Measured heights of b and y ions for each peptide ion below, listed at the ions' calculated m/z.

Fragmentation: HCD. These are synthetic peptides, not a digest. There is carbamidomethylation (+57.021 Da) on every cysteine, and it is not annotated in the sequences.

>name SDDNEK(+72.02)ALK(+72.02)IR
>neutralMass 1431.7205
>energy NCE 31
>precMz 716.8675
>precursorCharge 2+
ProductMz	intensity	Annotation
175.119	0.40	y1
203.066	0.20	b2
288.203	0.38	y2
318.093	0.13	b3
432.136	0.09	b4
436.782	0.03	y6^2
488.319	0.59	y3
501.303	0.01	y7^2
558.325	0.01	y8^2
561.179	0.19	b5
601.403	0.55	y4
672.440	1.00	y5
761.295	0.04	b6
832.332	0.03	b7
872.556	0.61	y6
945.416	0.02	b8
1001.599	0.22	y7
1115.642	0.08	y8
1145.532	0.01	b9
1230.669	0.05	y9
1345.696	0.01	y10

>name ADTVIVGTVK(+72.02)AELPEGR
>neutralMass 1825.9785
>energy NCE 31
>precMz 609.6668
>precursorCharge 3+
ProductMz	intensity	Annotation
175.119	0.28	y1
181.095	0.01	y3^2
187.071	0.29	b2
229.622	0.12	y4^2
232.140	0.20	y2
286.164	0.07	y5^2
288.119	0.34	b3
350.685	0.01	y6^2
361.183	0.07	y3
386.203	0.01	y7^2
387.187	0.25	b4
458.236	1.00	y4
486.261	0.11	y8^2
500.271	0.18	b5
535.796	0.02	y9^2
571.320	0.33	y5
586.320	0.06	y10^2
656.361	0.01	b7
664.364	0.02	y12^2
685.382	0.01	b13^2
700.362	0.32	y6
770.441	0.01	y14^2
771.400	0.66	y7
826.941	0.01	b16^2
878.478	0.01	y16^2
971.516	0.27	y8
1070.584	0.02	y9
1228.653	0.04	y11
1327.722	0.01	y12
1369.757	0.01	b13
1440.806	0.01	y13
1466.810	0.02	b14

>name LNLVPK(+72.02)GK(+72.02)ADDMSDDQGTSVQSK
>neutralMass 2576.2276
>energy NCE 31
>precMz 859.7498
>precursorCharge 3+
ProductMz	intensity	Annotation
147.113	0.12	y1
228.134	0.97	b2
234.145	0.26	y2
341.218	1.00	b3
362.203	0.14	y3
369.231	0.02	b6^2
417.719	0.01	y8^2
440.287	0.20	b4
461.272	0.16	y4
475.233	0.03	y9^2
548.304	0.12	y5
576.262	0.09	y11^2
648.346	0.01	b11^2
649.352	0.11	y6
706.373	0.34	y7
737.456	0.02	b6
794.477	0.02	b7
834.432	0.12	y8
936.438	0.03	b16^2
949.458	0.11	y9
1064.485	0.07	y10
1069.481	0.32	y19^2
1119.016	0.01	y20^2
1151.517	0.14	y11
1172.552	0.03	b21^2
1175.558	0.02	y21^2
1282.558	0.06	y12
1295.684	0.02	b11
1397.585	0.01	y13
1512.612	0.02	y14
1583.649	0.02	y15
1840.786	0.02	y17

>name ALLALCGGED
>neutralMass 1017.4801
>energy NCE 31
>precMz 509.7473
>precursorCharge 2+
ProductMz	intensity	Annotation
134.045	0.89	y1
185.128	0.90	b2
263.087	0.12	y2
298.213	1.00	b3
320.109	0.07	y3
369.250	0.64	b4
377.130	0.16	y4
482.334	0.13	b5
537.161	0.44	y5
642.364	0.05	b6
650.245	0.21	y6
699.386	0.01	b7
721.282	0.08	y7
756.407	0.05	b8
834.366	0.02	y8
885.450	0.08	b9

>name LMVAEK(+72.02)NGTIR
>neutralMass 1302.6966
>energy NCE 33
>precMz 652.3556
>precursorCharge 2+
ProductMz	intensity	Annotation
175.119	0.16	y1
245.132	0.64	b2
288.203	0.03	y2
344.200	0.09	b3
380.719	0.02	y6^2
389.251	0.03	y3
415.237	0.02	b4
445.241	0.03	y7^2
446.272	0.09	y4
480.759	0.05	y8^2
530.293	0.04	y9^2
544.280	0.01	b5
560.315	0.28	y5
744.396	0.05	b6
760.431	0.30	y6
889.474	0.44	y7
960.511	1.00	y8
1059.579	0.71	y9
1129.592	0.02	b10
1190.620	0.08	y10

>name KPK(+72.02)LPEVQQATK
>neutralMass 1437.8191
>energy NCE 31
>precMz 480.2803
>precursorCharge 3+
ProductMz	intensity	Annotation
147.113	1.00	y1
213.639	0.03	b3^2
224.132	0.04	y4^2
226.155	0.11	b2
248.160	0.07	y2
318.708	0.09	b5^2
319.198	0.13	y3
337.695	0.03	y6^2
383.229	0.09	b6^2
426.271	0.23	b3
432.763	0.01	b7^2
447.256	0.19	y4
450.743	0.16	y8^2
496.792	0.02	b8^2
507.285	0.01	y9^2
539.355	0.69	b4
575.315	0.28	y5
607.343	0.01	y10^2
646.864	0.01	b11^2
655.869	0.02	y11^2
674.383	0.28	y6
765.451	0.55	b6
803.426	0.09	y7
864.519	0.13	b7
900.479	0.10	y8

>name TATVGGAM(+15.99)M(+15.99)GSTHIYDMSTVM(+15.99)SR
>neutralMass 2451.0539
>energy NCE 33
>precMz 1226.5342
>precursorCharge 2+
ProductMz	intensity	Annotation
173.092	0.57	b2
175.119	0.83	y1
262.151	0.41	y2
274.140	1.00	b3
409.186	0.40	y3
827.375	0.64	y7
1105.465	0.97	y9
1218.549	0.41	y10

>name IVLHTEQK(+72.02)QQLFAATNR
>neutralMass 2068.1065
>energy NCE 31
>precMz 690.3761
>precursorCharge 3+
ProductMz	intensity	Annotation
175.119	0.52	y1
213.160	0.11	b2
289.162	0.06	y2
326.244	0.03	b3
340.180	0.05	y6^2
390.210	0.08	y3
461.247	0.39	y4
463.303	0.04	b4
511.287	0.25	b8^2
524.780	0.05	y9^2
532.284	0.79	y5
564.350	0.01	b5
575.317	0.17	b9^2
639.346	0.09	b10^2
679.352	1.00	y6
693.393	0.03	b6
695.888	0.05	b11^2
753.389	0.03	y12^2
769.422	0.02	b12^2
792.436	0.60	y7
821.452	0.19	b7
920.495	0.33	y8
1021.568	0.20	b8
1149.626	0.07	b9
1277.685	0.07	b10
1390.769	0.01	b11

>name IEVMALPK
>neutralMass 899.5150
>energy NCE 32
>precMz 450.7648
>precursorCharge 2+
ProductMz	intensity	Annotation
147.113	0.22	y1
243.134	0.72	b2
244.166	1.00	y2
280.167	0.03	y5^2
329.701	0.03	y6^2
342.202	0.15	b3
357.250	0.08	y3
428.287	0.14	y4
473.243	0.03	b4
544.280	0.07	b5
559.327	0.19	y5
657.364	0.01	b6
658.396	0.61	y6
787.438	0.41	y7